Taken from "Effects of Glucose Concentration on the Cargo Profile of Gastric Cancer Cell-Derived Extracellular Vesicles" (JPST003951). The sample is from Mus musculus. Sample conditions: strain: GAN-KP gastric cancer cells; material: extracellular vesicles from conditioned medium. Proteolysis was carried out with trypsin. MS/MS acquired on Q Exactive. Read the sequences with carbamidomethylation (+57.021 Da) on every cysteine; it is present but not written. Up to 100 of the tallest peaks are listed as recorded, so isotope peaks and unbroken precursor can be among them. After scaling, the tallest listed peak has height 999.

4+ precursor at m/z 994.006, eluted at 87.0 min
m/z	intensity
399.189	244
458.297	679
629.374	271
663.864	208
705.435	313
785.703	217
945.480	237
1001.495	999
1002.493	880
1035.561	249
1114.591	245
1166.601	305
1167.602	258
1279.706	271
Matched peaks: {"458.297": "y4", "705.435": "b7", "1035.561": "b10", "1166.601": "b11", "1279.706": "b12", "1167.602": "b11 13C"}
Best match: IPVPQAVLCGMISEDLGQLLQDESGYEKDLTDPITK, probability 0.60
Neutral mass: 3971.995 Da